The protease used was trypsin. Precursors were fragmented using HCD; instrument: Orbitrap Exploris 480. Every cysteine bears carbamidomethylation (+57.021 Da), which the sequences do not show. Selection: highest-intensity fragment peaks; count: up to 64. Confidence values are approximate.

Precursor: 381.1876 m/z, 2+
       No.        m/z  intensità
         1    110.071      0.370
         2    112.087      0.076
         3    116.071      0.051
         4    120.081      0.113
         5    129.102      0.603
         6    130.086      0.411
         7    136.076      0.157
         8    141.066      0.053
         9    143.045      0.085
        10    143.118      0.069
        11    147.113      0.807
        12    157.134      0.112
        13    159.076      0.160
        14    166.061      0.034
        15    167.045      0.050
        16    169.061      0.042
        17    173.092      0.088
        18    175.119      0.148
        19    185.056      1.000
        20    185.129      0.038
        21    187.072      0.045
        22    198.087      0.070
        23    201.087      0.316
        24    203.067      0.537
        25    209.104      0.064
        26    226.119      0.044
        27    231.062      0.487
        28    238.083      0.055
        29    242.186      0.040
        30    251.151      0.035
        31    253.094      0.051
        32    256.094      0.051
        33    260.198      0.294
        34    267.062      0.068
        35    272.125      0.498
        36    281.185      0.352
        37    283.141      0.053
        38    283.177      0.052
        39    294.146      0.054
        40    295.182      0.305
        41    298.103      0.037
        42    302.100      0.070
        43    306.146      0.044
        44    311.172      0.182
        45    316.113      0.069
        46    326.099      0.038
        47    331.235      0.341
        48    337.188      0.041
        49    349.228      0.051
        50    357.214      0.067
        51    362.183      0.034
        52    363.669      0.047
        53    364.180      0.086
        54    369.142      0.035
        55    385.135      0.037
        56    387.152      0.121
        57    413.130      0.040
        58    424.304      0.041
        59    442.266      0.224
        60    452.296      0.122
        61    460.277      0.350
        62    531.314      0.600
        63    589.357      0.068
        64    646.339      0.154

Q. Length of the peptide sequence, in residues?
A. It has 7 residues.

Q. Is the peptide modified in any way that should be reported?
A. No modification to report.

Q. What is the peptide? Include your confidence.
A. DDAEAIK
Match confidence: near certain

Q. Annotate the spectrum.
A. 129.102 = y1-H2O, 130.086 = y1-NH3, 147.113 = y1, 203.067 = a2, 231.062 = b2, 242.186 = y2-H2O, 260.198 = y2, 272.125 = int(AEA), 298.103 = int(DAE-H2O), 302.100 = b3, 316.113 = int(DAE), 331.235 = y3, 387.152 = int(DAEA), 413.130 = b4-H2O, 442.266 = y4-H2O, 460.277 = y4, 531.314 = y5, 646.339 = y6

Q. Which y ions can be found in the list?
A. y1, y2, y3, y4, y5 and y6.

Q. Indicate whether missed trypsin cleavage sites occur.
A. No site was missed.

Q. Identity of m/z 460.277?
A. m/z 460.277: y4, the last 4 residues (EAIK), charge 1+.